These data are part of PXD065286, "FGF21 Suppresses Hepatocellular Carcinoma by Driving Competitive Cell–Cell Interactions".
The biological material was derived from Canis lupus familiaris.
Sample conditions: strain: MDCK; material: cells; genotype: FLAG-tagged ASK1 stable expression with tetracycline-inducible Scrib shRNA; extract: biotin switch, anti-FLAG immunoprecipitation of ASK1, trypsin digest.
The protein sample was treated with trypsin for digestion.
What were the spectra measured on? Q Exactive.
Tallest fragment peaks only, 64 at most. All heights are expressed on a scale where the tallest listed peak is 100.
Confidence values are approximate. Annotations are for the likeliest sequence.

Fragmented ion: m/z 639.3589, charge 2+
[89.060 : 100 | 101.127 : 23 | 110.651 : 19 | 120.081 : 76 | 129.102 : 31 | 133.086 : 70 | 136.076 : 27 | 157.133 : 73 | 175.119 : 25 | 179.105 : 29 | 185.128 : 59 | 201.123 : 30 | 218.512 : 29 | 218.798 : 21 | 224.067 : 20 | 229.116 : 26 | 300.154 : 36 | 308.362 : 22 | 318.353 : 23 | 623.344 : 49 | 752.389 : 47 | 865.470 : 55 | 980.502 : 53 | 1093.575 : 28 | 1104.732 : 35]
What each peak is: 175.119 [y1 +R] | 623.344 [y5] | 752.389 [y6 +E] | 865.470 [y7 +L] | 980.502 [y8 +D] | 1093.575 [y9 +L] | 185.128 [b2 +LA] | 157.133 [a2] | 201.123 [internal-LD-CO] | 229.116 [internal-LD] | 300.154 [internal-ALD] | 136.076 [imm Y]
Proposed sequence: LALDLEIATYR, low, 50%; or LALDIEIATYR, low, 50%
Leucine and isoleucine cannot be told apart here.
Neutral mass: 1276.703 Da